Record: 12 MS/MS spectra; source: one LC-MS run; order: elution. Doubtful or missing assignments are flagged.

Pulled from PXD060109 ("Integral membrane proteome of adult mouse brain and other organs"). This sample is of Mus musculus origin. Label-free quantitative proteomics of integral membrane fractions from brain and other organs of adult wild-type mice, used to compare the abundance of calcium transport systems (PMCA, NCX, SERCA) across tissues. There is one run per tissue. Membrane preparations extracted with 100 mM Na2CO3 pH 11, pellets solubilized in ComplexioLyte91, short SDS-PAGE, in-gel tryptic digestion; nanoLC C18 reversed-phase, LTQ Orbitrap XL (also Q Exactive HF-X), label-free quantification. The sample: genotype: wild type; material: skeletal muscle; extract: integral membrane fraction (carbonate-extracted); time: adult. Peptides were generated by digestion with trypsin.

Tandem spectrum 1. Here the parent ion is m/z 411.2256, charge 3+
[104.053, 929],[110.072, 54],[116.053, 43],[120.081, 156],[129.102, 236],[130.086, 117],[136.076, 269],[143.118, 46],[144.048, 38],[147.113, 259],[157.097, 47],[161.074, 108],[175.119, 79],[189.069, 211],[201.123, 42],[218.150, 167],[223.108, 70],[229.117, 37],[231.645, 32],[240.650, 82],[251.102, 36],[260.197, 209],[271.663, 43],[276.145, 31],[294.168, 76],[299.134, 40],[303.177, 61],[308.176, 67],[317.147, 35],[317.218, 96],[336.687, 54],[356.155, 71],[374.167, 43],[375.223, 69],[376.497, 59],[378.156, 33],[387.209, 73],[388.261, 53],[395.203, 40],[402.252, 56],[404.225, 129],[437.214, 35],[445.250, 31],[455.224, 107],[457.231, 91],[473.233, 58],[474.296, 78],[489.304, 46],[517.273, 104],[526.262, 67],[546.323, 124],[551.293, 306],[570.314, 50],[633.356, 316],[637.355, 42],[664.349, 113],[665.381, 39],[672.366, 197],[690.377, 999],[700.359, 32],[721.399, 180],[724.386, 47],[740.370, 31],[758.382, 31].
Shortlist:
#1 (+27.99)-KHTLSYVDIK [0.80]
#2 K(+27.99)HTLSYVDIK [0.05]
Positional isomers that this scan does not fully resolve.
Fragment annotation, assuming the first: 147.113 (y_1+); 260.197 (y_2+); 375.223 (y_3+); 474.296 (y_4+); 637.355 (y_5+); 724.386 (y_6+); 157.097 (b_1+); 395.203 (b_3+); 758.382 (b_6+); 130.086 (y_1-NH3+); 276.145 (b_2-H2O+); 740.370 (b_6-H2O+); 129.102 (a_1+); 110.072 (Imm-H); 136.076 (Imm-Y)

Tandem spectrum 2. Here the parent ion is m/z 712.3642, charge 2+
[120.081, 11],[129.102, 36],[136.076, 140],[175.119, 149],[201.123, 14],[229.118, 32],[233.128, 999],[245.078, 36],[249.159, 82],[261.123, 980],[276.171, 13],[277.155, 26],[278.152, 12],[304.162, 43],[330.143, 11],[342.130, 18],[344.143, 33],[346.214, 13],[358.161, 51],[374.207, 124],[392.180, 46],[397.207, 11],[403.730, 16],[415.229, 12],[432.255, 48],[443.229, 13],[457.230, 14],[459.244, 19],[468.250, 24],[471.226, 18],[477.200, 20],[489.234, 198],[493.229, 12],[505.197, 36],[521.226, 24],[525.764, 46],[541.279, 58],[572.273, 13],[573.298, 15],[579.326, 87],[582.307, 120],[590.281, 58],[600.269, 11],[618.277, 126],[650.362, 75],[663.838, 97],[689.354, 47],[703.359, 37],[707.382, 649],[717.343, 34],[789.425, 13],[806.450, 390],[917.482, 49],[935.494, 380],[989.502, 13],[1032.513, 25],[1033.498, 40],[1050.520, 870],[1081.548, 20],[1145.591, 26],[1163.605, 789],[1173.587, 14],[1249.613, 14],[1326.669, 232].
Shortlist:
#1 PYIDEVGAFKER [0.99]
Fragment annotation: 175.119 (y_1+); 304.162 (y_2+); 432.255 (y_3+); 579.326 (y_4+); 650.362 (y_5+); 707.382 (y_6+); 806.450 (y_7+); 403.730 (y_7++); 935.494 (y_8+); 468.250 (y_8++); 1050.520 (y_9+); 525.764 (y_9++); 1163.605 (y_10+); 582.307 (y_10++); 1326.669 (y_11+); 663.838 (y_11++); 261.123 (b_2+); 374.207 (b_3+); 489.234 (b_4+); 618.277 (b_5+); 717.343 (b_6+); 1249.613 (b_11+); 415.229 (y_3-NH3+); 789.425 (y_7-NH3+); 917.482 (y_8-H2O+); 459.244 (y_8-H2O++); 1032.513 (y_9-H2O+); 1033.498 (y_9-NH3+); 1145.591 (y_10-H2O+); 573.298 (y_10-H2O++); 471.226 (b_4-H2O+); 600.269 (b_5-H2O+); 233.128 (a_2+); 346.214 (a_3+); 590.281 (a_5+); 689.354 (a_6+); 703.359 (parent-H2O++); 201.123 (int. ID-CO); 229.118 (int. ID); 245.078 (int. DE); 249.159 (int. YI-CO); 276.171 (int. FK); 277.155 (int. YI); 344.143 (int. DEV); 358.161 (int. IDE); 392.180 (int. YID); 457.230 (int. IDEV); 521.226 (int. YIDE); 120.081 (Imm-F); 136.076 (Imm-Y)

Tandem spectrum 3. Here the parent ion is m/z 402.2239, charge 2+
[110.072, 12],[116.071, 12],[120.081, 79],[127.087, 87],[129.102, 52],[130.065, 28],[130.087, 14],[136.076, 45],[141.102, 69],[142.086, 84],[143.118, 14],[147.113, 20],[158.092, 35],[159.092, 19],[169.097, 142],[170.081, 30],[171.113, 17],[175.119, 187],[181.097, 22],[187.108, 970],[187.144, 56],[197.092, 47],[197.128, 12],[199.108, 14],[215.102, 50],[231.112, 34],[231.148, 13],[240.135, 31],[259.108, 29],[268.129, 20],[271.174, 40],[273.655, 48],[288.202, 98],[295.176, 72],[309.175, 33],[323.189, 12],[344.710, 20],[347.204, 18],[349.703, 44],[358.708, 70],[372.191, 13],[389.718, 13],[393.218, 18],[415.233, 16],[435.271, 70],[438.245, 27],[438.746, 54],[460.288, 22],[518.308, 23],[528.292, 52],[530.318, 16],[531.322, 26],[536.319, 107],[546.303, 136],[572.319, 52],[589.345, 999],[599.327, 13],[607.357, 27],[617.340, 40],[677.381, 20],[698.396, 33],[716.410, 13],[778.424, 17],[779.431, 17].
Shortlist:
#1 DVAT(-18.01)FLR [0.40]
Fragment annotation: 175.119 (y_1+); 288.202 (y_2+); 435.271 (y_3+); 518.308 (y_4+); 589.345 (y_5+); 295.176 (y_5++); 344.710 (y_6++); 215.102 (b_2+); 158.092 (y_1-NH3+); 271.174 (y_2-NH3+); 572.319 (y_5-NH3+); 197.092 (b_2-H2O+); 268.129 (b_3-H2O+); 187.108 (a_2+); 393.218 (parent-H2O++); 143.118 (int. VA-CO); 171.113 (int. VA); 231.112 (int. T(-18.01)F); 415.233 (int. AT(-18.01)FL); 120.081 (Imm-F)

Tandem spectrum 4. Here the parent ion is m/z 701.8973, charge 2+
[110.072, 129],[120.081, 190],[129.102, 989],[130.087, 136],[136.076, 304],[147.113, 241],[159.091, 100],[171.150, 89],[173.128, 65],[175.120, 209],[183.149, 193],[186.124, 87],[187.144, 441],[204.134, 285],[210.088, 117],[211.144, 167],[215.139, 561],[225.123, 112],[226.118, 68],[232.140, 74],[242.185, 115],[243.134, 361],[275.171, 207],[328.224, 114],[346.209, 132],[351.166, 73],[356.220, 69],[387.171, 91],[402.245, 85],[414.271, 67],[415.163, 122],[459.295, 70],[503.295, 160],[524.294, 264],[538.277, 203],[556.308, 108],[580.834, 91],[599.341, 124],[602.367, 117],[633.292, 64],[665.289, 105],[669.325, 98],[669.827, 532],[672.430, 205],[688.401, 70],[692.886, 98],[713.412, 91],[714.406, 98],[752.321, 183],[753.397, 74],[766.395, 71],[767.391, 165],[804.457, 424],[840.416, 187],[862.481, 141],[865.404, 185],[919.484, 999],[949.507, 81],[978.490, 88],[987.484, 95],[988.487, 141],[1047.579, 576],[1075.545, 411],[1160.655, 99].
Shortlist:
#1 (+27.99)-TLLKDTTVTGLGR [0.70]
#2 T(+27.99)LLKDTTVTGLGR [0.15]
Positional isomers that this scan does not fully resolve.
Fragment annotation, assuming the first: 175.120 (y_1+); 232.140 (y_2+); 402.245 (y_4+); 503.295 (y_5+); 602.367 (y_6+); 804.457 (y_8+); 919.484 (y_9+); 1047.579 (y_10+); 524.294 (y_10++); 1160.655 (y_11+); 580.834 (y_11++); 243.134 (b_2+); 356.220 (b_3+); 599.341 (b_5+); 225.123 (b_2-H2O+); 215.139 (a_2+); 328.224 (a_3+); 692.886 (parent-H2O++)

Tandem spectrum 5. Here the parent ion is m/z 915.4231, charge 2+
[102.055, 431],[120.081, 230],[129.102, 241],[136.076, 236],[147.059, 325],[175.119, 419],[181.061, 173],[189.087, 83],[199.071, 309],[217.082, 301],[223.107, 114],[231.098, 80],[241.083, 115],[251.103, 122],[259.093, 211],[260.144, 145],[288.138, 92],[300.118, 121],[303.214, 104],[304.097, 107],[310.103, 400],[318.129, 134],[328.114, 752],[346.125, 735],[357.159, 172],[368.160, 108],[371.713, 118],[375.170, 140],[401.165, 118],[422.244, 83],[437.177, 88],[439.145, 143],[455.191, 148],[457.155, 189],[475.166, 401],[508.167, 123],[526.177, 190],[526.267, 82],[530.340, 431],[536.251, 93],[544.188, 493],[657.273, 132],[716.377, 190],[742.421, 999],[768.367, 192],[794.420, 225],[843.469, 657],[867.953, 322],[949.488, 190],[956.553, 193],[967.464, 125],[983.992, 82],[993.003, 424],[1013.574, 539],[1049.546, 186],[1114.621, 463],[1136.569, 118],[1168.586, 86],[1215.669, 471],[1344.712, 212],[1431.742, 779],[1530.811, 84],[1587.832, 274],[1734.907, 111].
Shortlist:
#1 (+27.99)-EKDFDSLAQPSFFDR [0.15]
#2 EKDFDS(+27.99)LAQPSFFDR [0.15]
Positional isomers that this scan does not fully resolve.
Fragment annotation, assuming the first: 175.119 (y_1+); 768.367 (y_6+); 967.464 (y_8+); 401.165 (b_3+); 102.055 (Imm-E); 120.081 (Imm-F)

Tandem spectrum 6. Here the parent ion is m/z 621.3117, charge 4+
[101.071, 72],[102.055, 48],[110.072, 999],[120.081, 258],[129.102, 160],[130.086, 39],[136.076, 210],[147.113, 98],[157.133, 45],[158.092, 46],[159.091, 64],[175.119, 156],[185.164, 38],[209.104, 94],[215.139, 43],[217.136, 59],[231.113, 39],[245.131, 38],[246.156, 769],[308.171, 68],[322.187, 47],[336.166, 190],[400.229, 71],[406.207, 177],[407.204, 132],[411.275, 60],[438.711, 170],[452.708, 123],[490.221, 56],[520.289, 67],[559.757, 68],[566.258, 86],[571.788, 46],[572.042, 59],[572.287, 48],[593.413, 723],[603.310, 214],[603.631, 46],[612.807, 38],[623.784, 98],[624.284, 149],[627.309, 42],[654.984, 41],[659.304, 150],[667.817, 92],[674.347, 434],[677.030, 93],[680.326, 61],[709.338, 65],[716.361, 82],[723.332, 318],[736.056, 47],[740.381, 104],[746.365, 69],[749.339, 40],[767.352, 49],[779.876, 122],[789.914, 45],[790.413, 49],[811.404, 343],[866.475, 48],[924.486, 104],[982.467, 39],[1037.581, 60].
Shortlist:
#1 (+27.99)-VAHALC(+57.02)SHVDQAQLLHALEDAR [0.80]
Fragment annotation: 175.119 (y_1+); 246.156 (y_2+); 490.221 (y_4+); 603.310 (y_5+); 674.347 (y_6+); 811.404 (y_7+); 406.207 (y_7++); 924.486 (y_8+); 1037.581 (y_9+); 740.381 (y_13++); 789.914 (y_14++); 654.984 (y_17+++); 716.361 (y_19+++); 571.788 (y_20++++); 336.166 (b_3+); 407.204 (b_4+); 520.289 (b_5+); 680.326 (b_6+); 767.352 (b_7+); 452.708 (b_8++); 559.757 (b_10++); 623.784 (b_11++); 659.304 (b_12++); 723.332 (b_13++); 779.876 (b_14++); 603.631 (b_16+++); 627.309 (b_17+++); 746.365 (b_20+++); 158.092 (y_1-NH3+); 749.339 (b_7-H2O+); 308.171 (a_3+); 209.104 (int. AH); 322.187 (int. HAL); 101.071 (Imm-Q); 102.055 (Imm-E); 110.072 (Imm-H); 572.042 (y_20++++ 13C); 624.284 (b_11++ 13C); 790.413 (y_14++ 13C)

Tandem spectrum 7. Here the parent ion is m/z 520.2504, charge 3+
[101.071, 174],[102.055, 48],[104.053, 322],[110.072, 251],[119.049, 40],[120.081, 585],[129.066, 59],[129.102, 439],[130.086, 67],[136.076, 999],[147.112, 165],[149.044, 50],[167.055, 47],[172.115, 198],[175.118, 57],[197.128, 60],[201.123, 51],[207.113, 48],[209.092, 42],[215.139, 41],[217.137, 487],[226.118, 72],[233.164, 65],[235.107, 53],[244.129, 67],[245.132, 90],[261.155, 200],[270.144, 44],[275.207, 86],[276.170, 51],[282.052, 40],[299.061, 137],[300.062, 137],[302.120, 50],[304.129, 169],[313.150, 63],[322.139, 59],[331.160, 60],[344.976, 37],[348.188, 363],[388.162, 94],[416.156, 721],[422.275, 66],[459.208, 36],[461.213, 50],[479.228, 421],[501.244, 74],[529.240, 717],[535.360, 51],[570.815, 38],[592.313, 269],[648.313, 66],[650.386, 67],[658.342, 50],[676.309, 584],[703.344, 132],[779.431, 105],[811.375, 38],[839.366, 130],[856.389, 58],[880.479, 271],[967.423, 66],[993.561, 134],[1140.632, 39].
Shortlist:
#1 (+27.99)-SYHIFYQIMSNK [0.80]
#2 S(+27.99)YHIFYQIMSNK [0.05]
Positional isomers that this scan does not fully resolve.
Fragment annotation, assuming the first: 147.112 (y_1+); 261.155 (y_2+); 348.188 (y_3+); 479.228 (y_4+); 592.313 (y_5+); 416.156 (b_3+); 529.240 (b_4+); 676.309 (b_5+); 839.366 (b_6+); 967.423 (b_7+); 129.102 (y_1-H2O+); 130.086 (y_1-NH3+); 244.129 (y_2-NH3+); 331.160 (y_3-NH3+); 461.213 (y_4-H2O+); 703.344 (y_6-NH3+); 388.162 (a_3+); 501.244 (a_4+); 648.313 (a_5+); 811.375 (a_6+); 217.137 (int. IM-CO); 245.132 (int. IM); 101.071 (Imm-Q); 104.053 (Imm-M); 110.072 (Imm-H); 120.081 (Imm-F); 136.076 (Imm-Y)

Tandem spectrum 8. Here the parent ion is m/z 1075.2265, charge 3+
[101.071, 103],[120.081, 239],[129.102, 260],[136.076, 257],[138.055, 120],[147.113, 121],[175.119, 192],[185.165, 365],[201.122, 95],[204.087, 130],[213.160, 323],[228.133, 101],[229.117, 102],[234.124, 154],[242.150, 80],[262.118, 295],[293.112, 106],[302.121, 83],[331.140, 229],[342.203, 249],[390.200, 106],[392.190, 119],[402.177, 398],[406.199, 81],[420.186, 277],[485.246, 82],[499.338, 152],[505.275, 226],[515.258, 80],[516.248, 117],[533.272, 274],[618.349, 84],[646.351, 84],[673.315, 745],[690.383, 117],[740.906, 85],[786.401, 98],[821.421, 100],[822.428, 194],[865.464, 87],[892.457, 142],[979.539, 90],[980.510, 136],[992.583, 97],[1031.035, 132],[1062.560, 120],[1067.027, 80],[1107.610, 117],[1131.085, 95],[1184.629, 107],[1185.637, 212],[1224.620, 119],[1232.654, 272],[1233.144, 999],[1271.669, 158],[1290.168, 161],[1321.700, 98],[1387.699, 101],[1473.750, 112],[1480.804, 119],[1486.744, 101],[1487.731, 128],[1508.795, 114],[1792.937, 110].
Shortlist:
#1 NFSAIINPPQAC(+71.04)ILAIGASEDKLIPADNEK [0.30]
Fragment annotation: 147.113 (y_1+); 390.200 (y_3+); 673.315 (y_6+); 786.401 (y_7+); 1271.669 (y_11+); 1486.744 (y_14+); 1232.654 (y_23++); 262.118 (b_2+); 420.186 (b_4+); 533.272 (b_5+); 646.351 (b_6+); 129.102 (y_1-H2O+); 1062.560 (y_20-H2O++); 331.140 (b_3-H2O+); 402.177 (b_4-H2O+); 515.258 (b_5-H2O+); 516.248 (b_5-NH3+); 234.124 (a_2+); 392.190 (a_4+); 505.275 (a_5+); 242.150 (int. AIG); 101.071 (Imm-Q); 120.081 (Imm-F)

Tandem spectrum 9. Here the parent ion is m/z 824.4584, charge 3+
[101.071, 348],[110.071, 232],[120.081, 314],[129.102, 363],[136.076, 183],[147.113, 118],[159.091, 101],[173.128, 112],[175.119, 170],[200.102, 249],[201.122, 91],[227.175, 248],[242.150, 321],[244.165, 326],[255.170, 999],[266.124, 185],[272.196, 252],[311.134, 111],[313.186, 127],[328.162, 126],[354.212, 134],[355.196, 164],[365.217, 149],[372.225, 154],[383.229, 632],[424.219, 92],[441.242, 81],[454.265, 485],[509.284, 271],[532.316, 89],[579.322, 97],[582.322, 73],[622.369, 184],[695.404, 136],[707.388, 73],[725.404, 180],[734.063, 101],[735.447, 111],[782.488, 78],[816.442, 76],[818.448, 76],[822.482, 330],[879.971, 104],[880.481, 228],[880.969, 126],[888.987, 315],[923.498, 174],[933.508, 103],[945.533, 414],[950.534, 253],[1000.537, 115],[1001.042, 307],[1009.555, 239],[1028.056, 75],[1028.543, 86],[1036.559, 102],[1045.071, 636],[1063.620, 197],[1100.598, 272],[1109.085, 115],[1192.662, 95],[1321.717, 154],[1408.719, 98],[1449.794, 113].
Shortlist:
#1 (+27.99)-LLQAQLQAQKEELQSLLHQPK [0.85]
Fragment annotation: 147.113 (y_1+); 244.165 (y_2+); 372.225 (y_3+); 509.284 (y_4+); 622.369 (y_5+); 735.447 (y_6+); 822.482 (y_7+); 950.534 (y_8+); 1063.620 (y_9+); 532.316 (y_9++); 1192.662 (y_10+); 1321.717 (y_11+); 1449.794 (y_12+); 725.404 (y_12++); 888.987 (y_15++); 945.533 (y_16++); 1009.555 (y_17++); 1045.071 (y_18++); 1109.085 (y_19++); 255.170 (b_2+); 383.229 (b_3+); 454.265 (b_4+); 582.322 (b_5+); 695.404 (b_6+); 1408.719 (b_12+); 129.102 (y_1-H2O+); 354.212 (y_3-H2O+); 355.196 (y_3-NH3+); 933.508 (y_8-NH3+); 879.971 (y_15-H2O++); 880.481 (y_15-NH3++); 1000.537 (y_17-H2O++); 1001.042 (y_17-NH3++); 1036.559 (y_18-NH3++); 1100.598 (y_19-NH3++); 365.217 (b_3-H2O+); 816.442 (b_14-H2O++); 227.175 (a_2+); 818.448 (parent-H2O+++); 173.128 (int. SL-CO); 200.102 (int. QA); 201.122 (int. SL); 242.150 (int. LQ); 266.124 (int. HQ); 313.186 (int. LQA); 328.162 (int. QAQ); 441.242 (int. LQAQ); 101.071 (Imm-Q); 110.071 (Imm-H)

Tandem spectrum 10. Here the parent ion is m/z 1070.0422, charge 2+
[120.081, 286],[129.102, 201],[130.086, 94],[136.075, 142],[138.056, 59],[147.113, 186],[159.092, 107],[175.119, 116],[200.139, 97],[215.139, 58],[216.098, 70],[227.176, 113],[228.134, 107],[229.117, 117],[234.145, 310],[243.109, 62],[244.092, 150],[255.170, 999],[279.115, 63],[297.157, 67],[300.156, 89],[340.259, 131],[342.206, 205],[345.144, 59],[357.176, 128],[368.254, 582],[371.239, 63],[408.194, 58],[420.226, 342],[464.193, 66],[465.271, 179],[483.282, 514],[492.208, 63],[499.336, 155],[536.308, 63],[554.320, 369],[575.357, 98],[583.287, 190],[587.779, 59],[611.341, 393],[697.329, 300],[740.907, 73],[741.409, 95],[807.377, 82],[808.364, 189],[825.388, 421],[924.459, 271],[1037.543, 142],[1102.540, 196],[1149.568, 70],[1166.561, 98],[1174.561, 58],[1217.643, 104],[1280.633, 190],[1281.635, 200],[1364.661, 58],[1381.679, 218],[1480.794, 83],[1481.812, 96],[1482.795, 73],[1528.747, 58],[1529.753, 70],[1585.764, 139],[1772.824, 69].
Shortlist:
#1 (+27.99)-ILLDAGFTNELVQNYWSK [0.90]
Fragment annotation: 147.113 (y_1+); 234.145 (y_2+); 420.226 (y_3+); 583.287 (y_4+); 697.329 (y_5+); 825.388 (y_6+); 924.459 (y_7+); 1037.543 (y_8+); 1280.633 (y_10+); 1381.679 (y_11+); 1528.747 (y_12+); 1585.764 (y_13+); 255.170 (b_2+); 368.254 (b_3+); 483.282 (b_4+); 554.320 (b_5+); 611.341 (b_6+); 1102.540 (b_10+); 129.102 (y_1-H2O+); 130.086 (y_1-NH3+); 807.377 (y_6-H2O+); 808.364 (y_6-NH3+); 1149.568 (y_9-NH3+); 1364.661 (y_11-NH3+); 465.271 (b_4-H2O+); 536.308 (b_5-H2O+); 227.176 (a_2+); 340.259 (a_3+); 200.139 (int. VQ-CO); 216.098 (int. TN); 228.134 (int. VQ); 229.117 (int. LD); 243.109 (int. QN); 244.092 (int. NE); 300.156 (int. LDA); 357.176 (int. NEL); 464.193 (int. NYW); 492.208 (int. FTNE); 120.081 (Imm-F); 136.075 (Imm-Y); 159.092 (Imm-W); 1281.635 (y_10+ 13C); 1529.753 (y_12+ 13C)

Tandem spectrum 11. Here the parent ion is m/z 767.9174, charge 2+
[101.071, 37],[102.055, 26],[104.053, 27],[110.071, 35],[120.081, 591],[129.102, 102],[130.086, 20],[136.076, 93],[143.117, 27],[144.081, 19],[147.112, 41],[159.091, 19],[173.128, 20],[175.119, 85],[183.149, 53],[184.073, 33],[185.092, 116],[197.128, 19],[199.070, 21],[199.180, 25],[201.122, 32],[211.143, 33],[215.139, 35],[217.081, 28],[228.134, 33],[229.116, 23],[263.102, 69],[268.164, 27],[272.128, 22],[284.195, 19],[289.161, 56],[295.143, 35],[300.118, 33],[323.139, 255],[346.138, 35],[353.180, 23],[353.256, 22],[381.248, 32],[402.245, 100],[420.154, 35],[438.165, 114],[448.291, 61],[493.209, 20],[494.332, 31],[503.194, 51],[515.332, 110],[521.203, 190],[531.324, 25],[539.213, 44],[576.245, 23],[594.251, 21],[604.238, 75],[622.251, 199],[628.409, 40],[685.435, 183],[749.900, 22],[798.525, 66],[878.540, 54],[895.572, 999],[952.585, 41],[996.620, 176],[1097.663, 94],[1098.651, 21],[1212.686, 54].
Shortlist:
#1 (+27.99)-FFDTTPLGLILNR [0.85]
Fragment annotation: 175.119 (y_1+); 289.161 (y_2+); 402.245 (y_3+); 515.332 (y_4+); 628.409 (y_5+); 685.435 (y_6+); 798.525 (y_7+); 895.572 (y_8+); 448.291 (y_8++); 996.620 (y_9+); 1097.663 (y_10+); 1212.686 (y_11+); 323.139 (b_2+); 438.165 (b_3+); 539.213 (b_4+); 878.540 (y_8-NH3+); 420.154 (b_3-H2O+); 521.203 (b_4-H2O+); 622.251 (b_5-H2O+); 295.143 (a_2+); 183.149 (int. PL-CO); 199.070 (int. DT-H2O); 211.143 (int. PL); 217.081 (int. DT); 228.134 (int. LN); 263.102 (int. FD); 268.164 (int. PLG); 284.195 (int. LGL); 381.248 (int. PLGL); 494.332 (int. PLGLI); 120.081 (Imm-F)

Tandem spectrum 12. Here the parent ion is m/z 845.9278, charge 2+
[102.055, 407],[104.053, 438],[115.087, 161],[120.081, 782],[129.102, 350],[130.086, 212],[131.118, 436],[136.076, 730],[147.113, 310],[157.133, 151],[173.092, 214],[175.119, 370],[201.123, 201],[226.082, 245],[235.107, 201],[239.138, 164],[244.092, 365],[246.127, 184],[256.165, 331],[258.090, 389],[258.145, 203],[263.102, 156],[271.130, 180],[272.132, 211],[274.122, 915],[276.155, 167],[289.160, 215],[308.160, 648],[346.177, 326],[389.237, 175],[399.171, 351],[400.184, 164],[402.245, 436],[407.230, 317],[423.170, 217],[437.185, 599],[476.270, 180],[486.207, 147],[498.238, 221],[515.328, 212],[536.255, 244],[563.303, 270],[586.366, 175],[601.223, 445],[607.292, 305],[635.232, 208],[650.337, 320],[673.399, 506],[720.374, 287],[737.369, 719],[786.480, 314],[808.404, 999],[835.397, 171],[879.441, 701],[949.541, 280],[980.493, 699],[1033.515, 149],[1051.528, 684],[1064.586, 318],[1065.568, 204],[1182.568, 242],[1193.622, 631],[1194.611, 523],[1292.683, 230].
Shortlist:
#1 (+27.99)-LPC(+57.02)VEDYLSAILNR [0.90]
Fragment annotation: 175.119 (y_1+); 289.160 (y_2+); 402.245 (y_3+); 515.328 (y_4+); 586.366 (y_5+); 673.399 (y_6+); 786.480 (y_7+); 949.541 (y_8+); 1064.586 (y_9+); 1193.622 (y_10+); 1292.683 (y_11+); 239.138 (b_2+); 399.171 (b_3+); 498.238 (b_4+); 272.132 (y_2-NH3+); 102.055 (Imm-E); 136.076 (Imm-Y)